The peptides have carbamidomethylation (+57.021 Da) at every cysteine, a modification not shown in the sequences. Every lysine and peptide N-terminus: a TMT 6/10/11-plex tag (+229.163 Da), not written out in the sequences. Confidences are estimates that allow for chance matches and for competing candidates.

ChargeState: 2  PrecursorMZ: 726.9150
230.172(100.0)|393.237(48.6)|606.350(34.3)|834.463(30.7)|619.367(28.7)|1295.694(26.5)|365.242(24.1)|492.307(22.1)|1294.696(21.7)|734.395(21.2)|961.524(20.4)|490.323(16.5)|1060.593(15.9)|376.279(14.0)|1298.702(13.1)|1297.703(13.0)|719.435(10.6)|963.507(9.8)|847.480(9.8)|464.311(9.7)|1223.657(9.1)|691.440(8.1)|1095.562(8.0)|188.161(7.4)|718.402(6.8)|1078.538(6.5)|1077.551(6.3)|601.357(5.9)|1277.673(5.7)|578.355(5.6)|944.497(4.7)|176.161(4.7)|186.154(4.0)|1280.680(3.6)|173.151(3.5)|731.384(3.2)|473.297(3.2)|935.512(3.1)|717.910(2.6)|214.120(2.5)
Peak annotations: cleaved tag at 230.17, y1 at 376.28, p-NH3 2+ at 718.40, b8 at 1077.55, b5 at 731.38, p-H2O 2+ at 717.91
Ranked matches:
* GISEDQAFK (0.90)
Modifications: only the fixed ones
Elemental formula: C59[13C]8H107N13[15N]2O20
Precursor error: +8.8 ppm
Matched intensity: 22%
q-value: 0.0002
Taxon: Desulfitobacterium hafniense
Neutral mass: 1451.815 Da
Order not fixed by the main ion series: G1-D5, Q6-F8

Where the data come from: Species sampled: Desulfitobacterium hafniense DCB-2. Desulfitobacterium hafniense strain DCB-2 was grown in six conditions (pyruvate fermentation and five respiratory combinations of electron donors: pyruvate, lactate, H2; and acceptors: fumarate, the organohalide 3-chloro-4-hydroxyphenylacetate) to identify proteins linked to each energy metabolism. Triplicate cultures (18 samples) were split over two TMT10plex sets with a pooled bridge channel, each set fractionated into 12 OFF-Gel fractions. Sample conditions: strain: DCB-2; material: cells; extract: OFF-Gel peptide fraction; fraction: 02. The proteins were cleaved with trypsin. The measurements used Orbitrap Fusion Lumos as the mass spectrometer and HCD for fragmentation.